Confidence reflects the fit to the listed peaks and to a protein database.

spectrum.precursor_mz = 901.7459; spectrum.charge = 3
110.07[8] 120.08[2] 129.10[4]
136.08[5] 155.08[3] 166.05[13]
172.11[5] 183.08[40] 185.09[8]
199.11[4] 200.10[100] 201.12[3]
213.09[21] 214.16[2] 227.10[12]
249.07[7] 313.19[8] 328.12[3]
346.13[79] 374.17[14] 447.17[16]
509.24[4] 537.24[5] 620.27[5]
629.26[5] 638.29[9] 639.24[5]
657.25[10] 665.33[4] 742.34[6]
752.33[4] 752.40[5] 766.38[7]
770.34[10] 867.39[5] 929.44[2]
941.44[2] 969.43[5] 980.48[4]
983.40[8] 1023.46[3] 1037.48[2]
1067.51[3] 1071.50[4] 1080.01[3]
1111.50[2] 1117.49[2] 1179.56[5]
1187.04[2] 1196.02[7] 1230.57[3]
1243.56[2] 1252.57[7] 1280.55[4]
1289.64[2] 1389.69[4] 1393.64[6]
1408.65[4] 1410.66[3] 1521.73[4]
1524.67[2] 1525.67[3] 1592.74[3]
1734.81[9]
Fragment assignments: y2 +DD 249.07, y3 +P 346.13, y4 +T 447.17, y8 983.40, y9 +K 1111.50, y12 +SYY 1524.67, y14 +PI 1734.81, y17^2+ +TTH 1037.48, y20^2+ +SDD 1196.02, y21^2+ +I 1252.57, b2 +AQ 200.10, b3 +I 313.19, b9 969.43, b11 +PI 1179.56, b14 +SYY 1592.74, y3-H2O 328.12, y21-H2O^2+ 1243.56, b2-NH3 183.08, a2 172.11, a9 941.44, int(PD-CO) 185.09, int(TP) 199.11, int(IS) 201.12, int(PD) 213.09, int(PE) 227.10, int(PEF) 374.17, int(FYTP) 509.24, int(PEFY) 537.24, int(PEFYT) 638.29, int(PISYYK) 752.40, imm(H) 110.07, imm(F) 120.08, imm(Y) 136.08, y12 13C 1525.67
Candidate sequences:
1) AQISDDTTHPISYYKPEFYTPDD: 90%
Theoretical neutral mass: 2702.2024 Da | Mass error: +5.0 ppm | Matched intensity: 75% | Species: Homo sapiens | Measured neutral mass: 2702.216 Da

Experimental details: This sample is of Homo sapiens origin. Sample details: material: kidney tissue; method: LC-MS/MS, Q Exactive HF. Fragmentation was carried out by HCD.